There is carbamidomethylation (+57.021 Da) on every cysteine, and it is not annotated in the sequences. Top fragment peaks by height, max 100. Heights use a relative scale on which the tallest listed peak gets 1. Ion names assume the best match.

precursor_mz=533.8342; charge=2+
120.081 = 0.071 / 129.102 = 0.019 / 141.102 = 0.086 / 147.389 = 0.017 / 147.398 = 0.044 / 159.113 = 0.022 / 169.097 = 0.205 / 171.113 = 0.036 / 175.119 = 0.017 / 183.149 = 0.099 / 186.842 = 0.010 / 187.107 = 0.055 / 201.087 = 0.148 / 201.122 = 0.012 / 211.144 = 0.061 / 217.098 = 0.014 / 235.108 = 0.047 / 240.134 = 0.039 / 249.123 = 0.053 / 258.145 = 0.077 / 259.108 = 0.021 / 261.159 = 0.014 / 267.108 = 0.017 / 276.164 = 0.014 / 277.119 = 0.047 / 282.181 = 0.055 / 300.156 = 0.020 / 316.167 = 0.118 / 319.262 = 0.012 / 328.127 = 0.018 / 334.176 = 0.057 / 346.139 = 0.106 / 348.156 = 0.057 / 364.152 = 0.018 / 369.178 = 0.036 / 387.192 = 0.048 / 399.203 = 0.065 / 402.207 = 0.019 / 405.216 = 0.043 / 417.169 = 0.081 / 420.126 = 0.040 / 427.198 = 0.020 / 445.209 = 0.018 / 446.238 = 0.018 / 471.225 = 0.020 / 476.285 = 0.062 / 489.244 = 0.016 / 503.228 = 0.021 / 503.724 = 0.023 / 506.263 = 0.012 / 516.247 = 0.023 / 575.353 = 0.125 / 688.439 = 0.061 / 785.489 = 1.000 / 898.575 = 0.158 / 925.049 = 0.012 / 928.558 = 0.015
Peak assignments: {"175.119": "y1", "276.164": "y2", "476.285": "y4", "575.353": "y5", "688.439": "y6", "785.489": "y7", "898.575": "y8", "169.097": "b2", "282.181": "b3", "141.102": "a2", "159.113": "int(VS-CO)", "183.149": "int(PL-CO)", "187.107": "int(VS)", "201.122": "int(SI)", "211.144": "int(PL)"}
Possible sequences:
#1 APLPIVSITR (prob. 99%)
PTMs: none
Elemental formula: C49H87N13O13
Monoisotopic mass: 1065.6546 Da
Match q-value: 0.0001
Organism: Trichoplusia ni
Stretches of unproven order: A1-P2, S7-I8

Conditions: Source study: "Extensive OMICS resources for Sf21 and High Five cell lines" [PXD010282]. Species listed for the study: Spodoptera frugiperda and Trichoplusia ni. Conditions of this sample: strain: High Five; material: cells; extract: tryptic peptides, high pH reversed-phase prefractionated; method: MaxQuant Andromeda peak list, HCD FTMS. The peptides result from digestion with trypsin. Where isotope peaks gave a fragment's charge, it was converted to its singly charged m/z.